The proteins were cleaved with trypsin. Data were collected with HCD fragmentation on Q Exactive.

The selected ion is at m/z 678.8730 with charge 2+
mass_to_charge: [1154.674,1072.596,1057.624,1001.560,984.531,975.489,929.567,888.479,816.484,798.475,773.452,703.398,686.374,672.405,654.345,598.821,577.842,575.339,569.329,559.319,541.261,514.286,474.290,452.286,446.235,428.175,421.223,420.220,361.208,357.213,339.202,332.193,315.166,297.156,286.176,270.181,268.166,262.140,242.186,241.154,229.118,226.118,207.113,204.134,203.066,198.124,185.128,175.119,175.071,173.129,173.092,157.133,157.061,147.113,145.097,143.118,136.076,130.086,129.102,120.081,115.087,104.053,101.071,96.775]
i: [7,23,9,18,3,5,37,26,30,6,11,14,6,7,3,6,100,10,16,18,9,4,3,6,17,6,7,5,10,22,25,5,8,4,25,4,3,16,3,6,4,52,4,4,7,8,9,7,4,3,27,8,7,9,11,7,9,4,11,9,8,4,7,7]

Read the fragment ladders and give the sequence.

The neutral mass is 1355.731 Da for the 2+ precursor at m/z 678.8730.

The y series goes from the C-terminus, and its starting value is water plus a proton (19.018):
y1 147.113: +128.095 = K
y2 262.140: +115.027 = D
y3 361.208: +99.068 = V
y4 474.290: +113.082 = L/I
y5 575.339: +101.049 = T
y6 703.398: +128.059 = Q
y7 816.484: +113.086 = L/I
y8 929.567: +113.083 = L/I
y9 1057.624: +128.057 = Q
y10 1154.674: +97.050 = P
From the last y ion to the intact peptide (MH+): 202.06 = a mass that would fit A + M, or D + S

b ladder, starting at 1.007 for a proton, read from the N-terminus:
b2 203.066: +202.059 = a mass that would fit A + M, or D + S
b4 428.175: +225.109 = a mass that would fit P + Q
b5 541.261: +113.086 = L/I
b6 654.345: +113.084 = L/I

Combined: (202.059 Da)PQLLQTLVDK. These steps give only the mass of each gap. Any L could be I.

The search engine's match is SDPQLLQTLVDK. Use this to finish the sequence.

SD accounts for the 202.059 gap (calc. 202.059).
Total: 1355.730 Da calculated, 1355.731 Da from the precursor.

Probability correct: 99%
Interpreted peaks: 101.071 Imm-Q | 129.102 y1-H2O | 130.086 y1-NH3 | 147.113 y1 | 175.071 a2 | 203.066 b2 | 262.140 y2 | 339.202 PQL internal | 361.208 y3 | 428.175 b4 | 452.286 PQLL internal | 474.290 y4 | 541.261 b5 | 569.329 y10-NH3++ | 575.339 y5 | 577.842 y10++ | 654.345 b6 | 686.374 y6-NH3 | 703.398 y6 | 798.475 y7-H2O | 816.484 y7 | 929.567 y8 | 1057.624 y9 | 1154.674 y10